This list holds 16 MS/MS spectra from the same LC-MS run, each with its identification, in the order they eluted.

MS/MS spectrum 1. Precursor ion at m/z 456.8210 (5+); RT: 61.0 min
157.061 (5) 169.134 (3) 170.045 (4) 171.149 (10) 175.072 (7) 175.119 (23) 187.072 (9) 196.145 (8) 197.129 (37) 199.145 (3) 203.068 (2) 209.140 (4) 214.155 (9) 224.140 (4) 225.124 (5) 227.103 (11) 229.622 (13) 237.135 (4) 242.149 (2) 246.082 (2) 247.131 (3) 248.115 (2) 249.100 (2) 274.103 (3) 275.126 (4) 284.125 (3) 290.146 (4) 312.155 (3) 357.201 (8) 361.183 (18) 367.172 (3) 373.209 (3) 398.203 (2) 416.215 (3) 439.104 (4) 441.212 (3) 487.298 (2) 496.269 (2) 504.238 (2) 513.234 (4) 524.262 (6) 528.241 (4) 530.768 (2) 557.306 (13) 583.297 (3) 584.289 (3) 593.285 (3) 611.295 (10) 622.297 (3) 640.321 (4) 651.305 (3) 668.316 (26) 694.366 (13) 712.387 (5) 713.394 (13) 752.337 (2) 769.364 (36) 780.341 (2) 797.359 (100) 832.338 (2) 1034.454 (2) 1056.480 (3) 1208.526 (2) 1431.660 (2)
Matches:
  QLSSDGEREAFTQHHVPADR (prob. 99%)
Theoretical neutral mass: 2279.0679 Da
Precursor error: +0.3 ppm
Intensity explained: 28%
Bonds covered: 10 of 19
Protein match: Uncharacterized protein (LtaPh_2719700, A0A640KKQ5)
Taxon: Leishmania tarentolae
Ions assigned: {"175.119": "y1", "214.155": "a2", "224.140": "b2-H2O", "225.124": "b2-NH3", "229.622": "y4++", "242.149": "b2", "284.125": "int. PAD", "290.146": "y2", "312.155": "b3-NH3", "361.183": "y3", "367.172": "int. TQH", "398.203": "b4-H2O", "416.215": "b4", "441.212": "y4-NH3", "513.234": "b5-H2O", "528.241": "b10-H2O++", "530.768": "y9++", "557.306": "y5", "622.297": "y16+++", "651.305": "y17+++", "694.366": "y6", "1431.660": "b13-H2O"}
Probably co-isolated: RFGYSGEP [z=2] - b4 524.262, b5 611.295, b6 668.316, b7 797.359

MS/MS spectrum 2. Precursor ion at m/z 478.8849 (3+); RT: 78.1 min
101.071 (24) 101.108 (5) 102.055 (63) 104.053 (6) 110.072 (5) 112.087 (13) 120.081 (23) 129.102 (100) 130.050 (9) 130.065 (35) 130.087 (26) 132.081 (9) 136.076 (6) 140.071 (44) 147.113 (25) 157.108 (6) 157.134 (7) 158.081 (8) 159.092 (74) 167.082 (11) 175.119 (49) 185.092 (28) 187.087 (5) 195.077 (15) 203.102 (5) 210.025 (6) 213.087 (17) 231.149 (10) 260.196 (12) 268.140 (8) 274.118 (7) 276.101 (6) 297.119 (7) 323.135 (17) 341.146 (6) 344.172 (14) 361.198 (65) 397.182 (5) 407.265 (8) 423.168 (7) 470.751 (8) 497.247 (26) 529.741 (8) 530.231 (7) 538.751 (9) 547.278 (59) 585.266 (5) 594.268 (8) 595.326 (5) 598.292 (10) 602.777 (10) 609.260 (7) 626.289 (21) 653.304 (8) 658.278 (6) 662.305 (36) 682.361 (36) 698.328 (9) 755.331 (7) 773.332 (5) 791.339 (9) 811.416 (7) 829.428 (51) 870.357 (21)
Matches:
  ETQREEDWWR (prob. 99%)
Theoretical neutral mass: 1433.6324 Da
Precursor error: +0.3 ppm
Intensity explained: 48%
Bonds covered: 8 of 9
Protein match: Large ribosomal subunit protein mL43 (LtaPh_3120200, A0A640KQ43)
Taxon: Leishmania tarentolae
Ions assigned: {"101.071": "immonium Q", "102.055": "a1", "112.087": "immonium R-NH3", "157.108": "y1-H2O", "159.092": "immonium W", "175.119": "y1", "203.102": "a2", "213.087": "b2-H2O", "341.146": "b3-H2O", "344.172": "y2-NH3", "361.198": "y2", "497.247": "b4-H2O", "529.741": "y7-H2O++", "530.231": "y7-NH3++", "538.751": "y7++", "547.278": "y3", "594.268": "y8-NH3++", "602.777": "y8++", "626.289": "b5-H2O", "653.304": "y9++", "662.305": "y4", "755.331": "b6-H2O", "773.332": "b6", "791.339": "y5", "870.357": "b7-H2O"}
Probably co-isolated: KFSGMFLK [z=2] - y1 147.113, y2 260.196, y3 407.265, y5 595.326, y6 682.361, b7 811.416, y7 829.428

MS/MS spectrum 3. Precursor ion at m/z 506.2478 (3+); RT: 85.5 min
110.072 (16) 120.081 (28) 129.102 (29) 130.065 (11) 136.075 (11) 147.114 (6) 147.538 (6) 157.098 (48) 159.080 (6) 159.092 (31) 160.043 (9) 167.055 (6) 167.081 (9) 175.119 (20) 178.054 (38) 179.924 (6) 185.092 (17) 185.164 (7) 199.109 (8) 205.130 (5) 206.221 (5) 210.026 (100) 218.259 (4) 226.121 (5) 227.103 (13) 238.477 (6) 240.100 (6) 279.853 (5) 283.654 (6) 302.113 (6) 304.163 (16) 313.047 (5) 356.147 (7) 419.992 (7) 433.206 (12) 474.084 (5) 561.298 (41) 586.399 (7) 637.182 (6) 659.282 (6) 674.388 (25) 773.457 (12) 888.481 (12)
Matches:
  SPEEWDVIKEER (prob. 99%)
Theoretical neutral mass: 1515.7205 Da
Precursor error: +0.7 ppm
Intensity explained: 40%
Bonds covered: 8 of 11
Protein match: Enoyl-CoA hydratase/isomerase domain-containing protein (LtaPh_3633800, A0A640KUU3)
Taxon: Leishmania tarentolae
Ions assigned: {"157.098": "a2", "159.092": "immonium W", "167.081": "b2-H2O", "175.119": "y1", "185.092": "b2", "304.163": "y2", "356.147": "int. PEE", "433.206": "y3", "561.298": "y4", "674.388": "y5", "773.457": "y6", "888.481": "y7"}

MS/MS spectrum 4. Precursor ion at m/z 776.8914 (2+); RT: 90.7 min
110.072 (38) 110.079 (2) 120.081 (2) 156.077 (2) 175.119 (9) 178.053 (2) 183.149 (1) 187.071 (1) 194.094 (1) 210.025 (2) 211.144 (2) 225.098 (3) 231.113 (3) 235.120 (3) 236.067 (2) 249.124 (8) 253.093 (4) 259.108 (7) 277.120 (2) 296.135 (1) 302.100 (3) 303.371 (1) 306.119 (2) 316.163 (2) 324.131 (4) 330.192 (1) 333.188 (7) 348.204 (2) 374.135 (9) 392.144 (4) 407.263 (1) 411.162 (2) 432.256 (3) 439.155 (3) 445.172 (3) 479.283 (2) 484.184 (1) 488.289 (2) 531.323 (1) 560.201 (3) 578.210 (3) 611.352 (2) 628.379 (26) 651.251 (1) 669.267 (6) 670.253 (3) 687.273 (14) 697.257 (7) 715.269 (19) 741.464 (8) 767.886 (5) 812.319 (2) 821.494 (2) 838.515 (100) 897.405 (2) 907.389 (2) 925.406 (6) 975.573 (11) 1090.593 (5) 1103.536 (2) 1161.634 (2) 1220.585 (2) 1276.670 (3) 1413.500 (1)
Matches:
  EFDADHPLPVVGTR (prob. 99%)
Theoretical neutral mass: 1551.7682 Da
Precursor error: +0.1 ppm
Intensity explained: 90%
Bonds covered: 11 of 13
Protein match: Large ribosomal subunit protein uL15/eL18 domain-containing protein (LtaPh_1600200, A0A640KE63)
Taxon: Leishmania tarentolae
Ions assigned: {"110.072": "immonium H", "120.081": "immonium F", "175.119": "y1", "183.149": "int. PL-CO", "187.071": "int. DA", "211.144": "int. PL", "225.098": "int. DH-CO", "235.120": "int. HP", "249.124": "a2", "253.093": "int. DH", "259.108": "b2-H2O", "277.120": "b2", "302.100": "int. DAD", "316.163": "y3-NH3", "324.131": "int. ADH", "333.188": "y3", "348.204": "int. HPL", "374.135": "b3-H2O", "392.144": "b3", "407.263": "int. PLPV", "432.256": "y4", "439.155": "int. DADH", "445.172": "b4-H2O", "479.283": "y9-H2O++", "488.289": "y9++", "531.323": "y5", "560.201": "b5-H2O", "578.210": "b5", "611.352": "y6-NH3", "628.379": "y6", "687.273": "a6", "697.257": "b6-H2O", "715.269": "b6", "741.464": "y7", "767.886": "prec-H2O++", "812.319": "b7", "821.494": "y8-NH3", "838.515": "y8", "897.405": "a8", "907.389": "b8-H2O", "925.406": "b8", "975.573": "y9", "1090.593": "y10", "1161.634": "y11", "1220.585": "b11", "1276.670": "y12"}

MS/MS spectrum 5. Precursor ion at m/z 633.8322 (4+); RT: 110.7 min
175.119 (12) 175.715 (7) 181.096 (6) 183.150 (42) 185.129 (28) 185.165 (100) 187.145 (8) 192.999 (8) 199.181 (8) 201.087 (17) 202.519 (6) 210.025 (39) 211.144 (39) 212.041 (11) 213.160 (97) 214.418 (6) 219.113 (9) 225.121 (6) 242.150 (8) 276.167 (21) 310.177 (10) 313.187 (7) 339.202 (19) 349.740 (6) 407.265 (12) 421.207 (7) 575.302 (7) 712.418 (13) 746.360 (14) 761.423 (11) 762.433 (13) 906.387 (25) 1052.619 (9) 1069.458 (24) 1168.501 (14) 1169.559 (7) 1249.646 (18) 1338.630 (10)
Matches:
  ALQPLIEGPKFAVVYC(+57.02)GNHQYK (prob. 90%)
Theoretical neutral mass: 2531.2995 Da
Precursor error: +0.1 ppm
Intensity explained: 24%
Bonds covered: 9 of 21
Protein match: Large ribosomal subunit protein bL21m (LtaPh_1407700, A0A640KH80)
Taxon: Leishmania tarentolae
Ions assigned: {"185.129": "b2", "310.177": "y2", "313.187": "b3", "339.202": "int. LQP", "421.207": "y3-NH3", "575.302": "y4", "746.360": "y6", "906.387": "y7", "1069.458": "y8", "1168.501": "y9", "1338.630": "y11"}

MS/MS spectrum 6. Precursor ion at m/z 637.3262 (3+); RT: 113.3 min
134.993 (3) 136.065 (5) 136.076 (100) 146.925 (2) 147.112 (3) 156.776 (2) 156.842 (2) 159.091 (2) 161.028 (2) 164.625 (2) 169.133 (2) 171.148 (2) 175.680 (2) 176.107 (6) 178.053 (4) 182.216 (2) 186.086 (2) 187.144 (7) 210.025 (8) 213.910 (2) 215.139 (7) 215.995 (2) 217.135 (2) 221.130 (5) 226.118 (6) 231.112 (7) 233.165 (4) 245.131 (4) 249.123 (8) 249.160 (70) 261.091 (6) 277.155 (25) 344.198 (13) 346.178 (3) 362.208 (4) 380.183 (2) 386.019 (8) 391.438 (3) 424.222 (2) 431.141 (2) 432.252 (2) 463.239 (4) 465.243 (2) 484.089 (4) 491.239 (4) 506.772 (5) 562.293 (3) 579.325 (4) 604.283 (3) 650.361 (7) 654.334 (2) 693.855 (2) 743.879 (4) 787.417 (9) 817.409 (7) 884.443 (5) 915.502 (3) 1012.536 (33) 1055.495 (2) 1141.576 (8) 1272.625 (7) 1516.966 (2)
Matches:
  YLFTLMEPQHAFREK (prob. 99%)
Theoretical neutral mass: 1908.9556 Da
Precursor error: +0.6 ppm
Intensity explained: 77%
Bonds covered: 10 of 14
Protein match: Uncharacterized protein (LtaPh_2900400, A0A640KKK9)
Taxon: Leishmania tarentolae
Ions assigned: {"136.076": "immonium Y", "147.112": "y1", "187.144": "int. TL-CO", "215.139": "int. TL", "217.135": "int. LM-CO", "221.130": "int. FT-CO", "226.118": "int. PQ", "231.112": "int. FT-H2O", "245.131": "int. LM", "249.123": "int. FT", "249.160": "a2", "261.091": "int. ME", "277.155": "b2", "344.198": "int. LFT-H2O", "346.178": "int. TLM", "362.208": "int. LFT", "424.222": "b3", "432.252": "y3", "506.772": "y8++", "562.293": "y4-NH3", "579.325": "y4", "650.361": "y5", "743.879": "y12++", "787.417": "y6", "817.409": "y13++", "1012.536": "y8", "1141.576": "y9", "1272.625": "y10"}

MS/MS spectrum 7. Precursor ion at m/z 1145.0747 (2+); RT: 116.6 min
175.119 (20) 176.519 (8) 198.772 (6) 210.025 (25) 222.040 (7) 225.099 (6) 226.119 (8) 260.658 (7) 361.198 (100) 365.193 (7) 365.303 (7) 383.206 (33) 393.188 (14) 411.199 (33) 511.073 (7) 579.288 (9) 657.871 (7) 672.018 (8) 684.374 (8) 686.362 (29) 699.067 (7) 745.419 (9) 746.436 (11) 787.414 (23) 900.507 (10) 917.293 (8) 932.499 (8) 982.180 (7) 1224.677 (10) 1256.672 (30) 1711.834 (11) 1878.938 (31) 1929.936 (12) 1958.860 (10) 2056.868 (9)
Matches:
  VSSHPAGGGNGGSPNLLTPLDWR (prob. 90%)
Theoretical neutral mass: 2288.1298 Da
Precursor error: +2.2 ppm
Intensity explained: 60%
Bonds covered: 8 of 22
Protein match: Ribosomal protein L2, putative (LtaPh_0802700, A0A640KEJ0)
Taxon: Leishmania tarentolae
Ions assigned: {"175.119": "y1", "225.099": "int. SH", "226.119": "int. PAG", "361.198": "y2", "383.206": "a4", "393.188": "b4-H2O", "411.199": "b4", "579.288": "b6", "686.362": "y5", "787.414": "y6", "900.507": "y7", "1224.677": "y10", "1878.938": "y19"}

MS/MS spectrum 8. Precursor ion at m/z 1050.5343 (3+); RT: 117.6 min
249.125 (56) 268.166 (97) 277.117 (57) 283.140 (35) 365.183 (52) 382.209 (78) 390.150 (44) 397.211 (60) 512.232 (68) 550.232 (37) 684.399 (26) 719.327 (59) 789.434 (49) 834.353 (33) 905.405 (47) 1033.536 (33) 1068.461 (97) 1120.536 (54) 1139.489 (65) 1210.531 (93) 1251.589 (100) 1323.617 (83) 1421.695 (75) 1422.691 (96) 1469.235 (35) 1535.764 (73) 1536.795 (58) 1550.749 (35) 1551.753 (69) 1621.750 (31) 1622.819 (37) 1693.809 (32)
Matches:
  VNPAVEDLSPAQQHKLVLAAYADAC(+57.02)QQGR (prob. 90%)
Theoretical neutral mass: 3148.5724 Da
Precursor error: +2.8 ppm
Intensity explained: 52%
Bonds covered: 10 of 28
Protein match: Uncharacterized protein (LtaPh_2206691, A0A640KGV0)
Taxon: Leishmania tarentolae
Ions assigned: {"268.166": "int. PAV", "283.140": "int. NPA", "365.183": "b4-NH3", "382.209": "b4", "397.211": "int. PAVE", "719.327": "y6", "834.353": "y7", "905.405": "y8", "1068.461": "y9", "1139.489": "y10", "1210.531": "y11", "1323.617": "y12", "1422.691": "y13", "1535.764": "y14"}

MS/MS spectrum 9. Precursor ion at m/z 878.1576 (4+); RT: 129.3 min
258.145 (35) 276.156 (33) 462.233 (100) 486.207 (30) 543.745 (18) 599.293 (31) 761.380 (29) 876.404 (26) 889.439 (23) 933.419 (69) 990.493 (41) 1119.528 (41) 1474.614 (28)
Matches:
  YNHALNYGIGEYDYNRGNYIETQDAIWEK (prob. 90%)
Theoretical neutral mass: 3508.5960 Da
Precursor error: +1.5 ppm
Intensity explained: 95%
Bonds covered: 10 of 28
Protein match: Uncharacterized protein (LtaPh_2719700, A0A640KKQ5)
Taxon: Leishmania tarentolae
Ions assigned: {"258.145": "y2-H2O", "276.156": "y2", "462.233": "y3", "486.207": "b4", "543.745": "b10-NH3++", "599.293": "b5", "761.380": "y6", "876.404": "b7", "889.439": "y7", "933.419": "b8", "990.493": "y8", "1119.528": "y9"}

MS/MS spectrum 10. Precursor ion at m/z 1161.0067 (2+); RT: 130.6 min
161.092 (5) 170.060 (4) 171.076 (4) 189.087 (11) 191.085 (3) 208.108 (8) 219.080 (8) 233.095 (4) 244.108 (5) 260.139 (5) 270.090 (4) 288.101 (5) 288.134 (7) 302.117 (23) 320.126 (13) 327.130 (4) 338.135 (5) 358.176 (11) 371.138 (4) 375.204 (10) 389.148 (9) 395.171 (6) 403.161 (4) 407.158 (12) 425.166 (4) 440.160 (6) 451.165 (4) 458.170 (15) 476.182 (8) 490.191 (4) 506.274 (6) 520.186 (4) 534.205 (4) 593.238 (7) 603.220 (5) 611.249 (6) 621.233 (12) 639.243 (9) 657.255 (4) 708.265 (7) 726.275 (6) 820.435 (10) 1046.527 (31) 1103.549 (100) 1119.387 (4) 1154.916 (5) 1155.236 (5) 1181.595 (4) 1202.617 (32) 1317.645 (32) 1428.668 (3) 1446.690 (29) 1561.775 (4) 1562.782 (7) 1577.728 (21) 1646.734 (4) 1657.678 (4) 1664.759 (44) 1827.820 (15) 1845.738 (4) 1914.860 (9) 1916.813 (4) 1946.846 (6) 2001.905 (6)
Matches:
  STMSSYSMEDVGPERTSTWGL (prob. 99%)
Theoretical neutral mass: 2319.9988 Da
Precursor error: +0.0 ppm
Intensity explained: 75%
Bonds covered: 14 of 20
Protein match: Uncharacterized protein (LtaPh_2209500, A0A640KGX4)
Taxon: Leishmania tarentolae
Ions assigned: {"161.092": "a2", "171.076": "b2-H2O", "189.087": "b2", "191.085": "int. MS-CO", "219.080": "int. MS", "233.095": "int. TM", "244.108": "int. WG", "260.139": "int. TW-CO", "288.134": "int. TW", "302.117": "b3-H2O", "320.126": "b3", "338.135": "int. SSY", "375.204": "y3", "389.148": "b4-H2O", "407.158": "b4", "425.166": "int. SSYS", "476.182": "b5-H2O", "639.243": "b6-H2O", "657.255": "b6", "726.275": "b7-H2O", "820.435": "y7", "1046.527": "y9", "1103.549": "y10", "1119.387": "b10", "1202.617": "y11", "1317.645": "y12", "1428.668": "y13-H2O", "1446.690": "y13", "1577.728": "y14", "1646.734": "y15-H2O", "1657.678": "b15", "1664.759": "y15", "1827.820": "y16", "1914.860": "y17", "2001.905": "y18"}

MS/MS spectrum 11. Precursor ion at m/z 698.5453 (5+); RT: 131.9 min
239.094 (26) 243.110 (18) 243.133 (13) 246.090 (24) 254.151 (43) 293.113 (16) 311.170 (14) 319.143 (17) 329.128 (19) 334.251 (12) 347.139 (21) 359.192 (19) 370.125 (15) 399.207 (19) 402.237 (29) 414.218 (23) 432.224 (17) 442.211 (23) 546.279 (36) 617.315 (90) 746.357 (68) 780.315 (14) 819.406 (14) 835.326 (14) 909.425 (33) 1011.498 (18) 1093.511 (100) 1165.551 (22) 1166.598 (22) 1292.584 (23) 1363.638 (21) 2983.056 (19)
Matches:
  GMGTLSIEAPLERDLELHYAQAPSYEAFRSH (prob. 90%)
Theoretical neutral mass: 3487.6831 Da
Precursor error: +2.0 ppm
Intensity explained: 65%
Bonds covered: 11 of 30
Protein match: Uncharacterized protein (LtaPh_3315600, A0A640KQV2)
Taxon: Leishmania tarentolae
Ions assigned: {"243.110": "y2", "243.133": "int. IE", "246.090": "b3", "293.113": "int. YE", "319.143": "a4", "329.128": "b4-H2O", "347.139": "b4", "359.192": "int. GTLS", "399.207": "y3", "442.211": "b5-H2O", "546.279": "y4", "617.315": "y5", "746.357": "y6", "909.425": "y7", "1093.511": "y9", "1292.584": "y11", "1363.638": "y12"}

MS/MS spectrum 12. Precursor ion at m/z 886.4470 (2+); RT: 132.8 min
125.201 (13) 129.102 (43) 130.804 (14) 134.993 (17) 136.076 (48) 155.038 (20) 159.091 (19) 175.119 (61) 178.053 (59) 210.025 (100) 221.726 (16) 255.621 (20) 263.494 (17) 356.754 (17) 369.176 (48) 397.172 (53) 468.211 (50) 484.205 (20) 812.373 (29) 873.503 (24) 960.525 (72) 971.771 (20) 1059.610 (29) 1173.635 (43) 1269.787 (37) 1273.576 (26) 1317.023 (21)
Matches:
  (-17.03)-QEGVAMNVSHFTSILR (prob. 90%)
Theoretical neutral mass: 1770.8723 Da
Precursor error: +4.0 ppm
Intensity explained: 44%
Bonds covered: 7 of 15
Protein match: Pentacotripeptide-repeat region of PRORP domain-containing protein (LtaPh_2423600, A0A640KJ81)
Taxon: Leishmania tarentolae
Ions assigned: {"175.119": "y1", "369.176": "a4", "397.172": "b4", "468.211": "b5", "812.373": "b8", "873.503": "y7", "960.525": "y8", "1059.610": "y9", "1173.635": "y10"}

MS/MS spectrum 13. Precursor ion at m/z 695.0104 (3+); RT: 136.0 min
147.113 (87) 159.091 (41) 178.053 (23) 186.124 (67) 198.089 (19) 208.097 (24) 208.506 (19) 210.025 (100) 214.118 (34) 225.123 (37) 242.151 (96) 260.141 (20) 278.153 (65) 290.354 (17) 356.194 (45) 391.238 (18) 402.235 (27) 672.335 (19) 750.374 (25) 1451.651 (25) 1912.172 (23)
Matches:
  IQNVEGDVFRFEEELMK (prob. 90%)
Theoretical neutral mass: 2082.0092 Da
Precursor error: +0.1 ppm
Intensity explained: 56%
Bonds covered: 5 of 16
Protein match: Uncharacterized protein (LtaPh_0805500, A0A640KEM1)
Taxon: Leishmania tarentolae
Ions assigned: {"147.113": "y1", "186.124": "int. NV-CO", "214.118": "int. NV", "225.123": "b2-NH3", "242.151": "b2", "260.141": "y2-H2O", "278.153": "y2", "356.194": "b3", "391.238": "y3"}

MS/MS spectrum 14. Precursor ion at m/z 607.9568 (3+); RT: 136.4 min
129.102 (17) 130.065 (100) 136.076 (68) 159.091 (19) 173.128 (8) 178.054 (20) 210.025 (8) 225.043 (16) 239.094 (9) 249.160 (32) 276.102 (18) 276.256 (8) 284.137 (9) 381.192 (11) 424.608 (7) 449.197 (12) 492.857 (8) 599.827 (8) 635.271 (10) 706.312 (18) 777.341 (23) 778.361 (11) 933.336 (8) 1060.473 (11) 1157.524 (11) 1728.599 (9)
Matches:
  YISMGLPPWAAWC(+57.02)NR (prob. 90%)
Theoretical neutral mass: 1820.8491 Da
Precursor error: -0.3 ppm
Intensity explained: 50%
Bonds covered: 6 of 14
Protein match: 39S ribosomal protein L28, mitochondrial (LtaPh_3027400, A0A640KN30)
Taxon: Leishmania tarentolae
Ions assigned: {"136.076": "immonium Y", "159.091": "immonium W", "249.160": "a2", "276.102": "int. SMG", "284.137": "int. PW", "381.192": "int. PPW", "449.197": "y3", "635.271": "y4", "706.312": "y5", "777.341": "y6", "1060.473": "y8", "1157.524": "y9"}

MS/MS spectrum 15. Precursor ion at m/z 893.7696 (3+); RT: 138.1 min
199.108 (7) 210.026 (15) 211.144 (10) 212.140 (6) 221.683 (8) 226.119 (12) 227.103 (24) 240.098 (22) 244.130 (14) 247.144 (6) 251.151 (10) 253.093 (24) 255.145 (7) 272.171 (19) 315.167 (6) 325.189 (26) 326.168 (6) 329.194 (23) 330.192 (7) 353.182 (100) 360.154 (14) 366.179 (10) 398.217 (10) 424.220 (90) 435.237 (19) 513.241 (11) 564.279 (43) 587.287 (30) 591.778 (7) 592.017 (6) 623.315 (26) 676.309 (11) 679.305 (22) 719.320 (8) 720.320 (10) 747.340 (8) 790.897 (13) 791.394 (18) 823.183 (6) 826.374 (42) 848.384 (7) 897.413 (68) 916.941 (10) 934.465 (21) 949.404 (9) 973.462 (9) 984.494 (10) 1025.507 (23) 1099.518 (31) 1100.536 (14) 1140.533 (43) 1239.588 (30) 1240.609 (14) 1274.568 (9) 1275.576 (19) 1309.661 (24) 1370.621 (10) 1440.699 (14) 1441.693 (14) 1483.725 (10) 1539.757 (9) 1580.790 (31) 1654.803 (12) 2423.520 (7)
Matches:
  (-17.03)-QQLAYFLHDPLMVDKAFDEYPR (prob. 99%)
Theoretical neutral mass: 2678.2839 Da
Precursor error: +1.1 ppm
Intensity explained: 69%
Bonds covered: 18 of 21
Protein match: 50s ribosomal protein L17, putative (LtaPh_1601600, A0A640KIQ7)
Taxon: Leishmania tarentolae
Ions assigned: {"211.144": "int. PL", "240.098": "b2", "244.130": "int. DK", "251.151": "int. LH", "253.093": "int. HD", "255.145": "y2-NH3", "272.171": "y2", "315.167": "int. DKA", "325.189": "a3", "353.182": "b3", "366.179": "int. LHD", "398.217": "int. FLH", "424.220": "b4", "435.237": "y3", "564.279": "y4", "587.287": "b5", "679.305": "y5", "790.897": "y13++", "791.394": "y13++ 13C", "826.374": "y6", "897.413": "y7", "916.941": "y15++", "984.494": "b8", "1025.507": "y8", "1099.518": "b9", "1140.533": "y9", "1309.661": "b11", "1440.699": "b12", "1441.693": "b12 13C", "1483.725": "y12", "1539.757": "b13", "1580.790": "y13", "1654.803": "b14"}

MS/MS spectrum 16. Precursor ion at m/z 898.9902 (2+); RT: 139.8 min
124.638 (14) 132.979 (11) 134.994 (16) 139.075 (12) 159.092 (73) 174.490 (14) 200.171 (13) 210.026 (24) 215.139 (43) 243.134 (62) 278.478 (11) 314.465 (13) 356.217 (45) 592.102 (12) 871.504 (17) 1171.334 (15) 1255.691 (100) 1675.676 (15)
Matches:
  EILWPGMVLLAGNVER (prob. 90%)
Theoretical neutral mass: 1795.9655 Da
Precursor error: +0.2 ppm
Intensity explained: 67%
Bonds covered: 4 of 15
Protein match: Large ribosomal subunit protein uL15/eL18 domain-containing protein (LtaPh_1600200, A0A640KE63)
Taxon: Leishmania tarentolae
Ions assigned: {"159.092": "immonium W", "215.139": "a2", "243.134": "b2", "356.217": "b3", "871.504": "y8", "1255.691": "y12"}

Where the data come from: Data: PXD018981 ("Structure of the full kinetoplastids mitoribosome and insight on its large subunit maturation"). The study's record names Leishmania tarentolae and Trypanosoma cruzi cruzi. Enzyme used for proteolysis: trypsin. Acquisition was done on Q Exactive.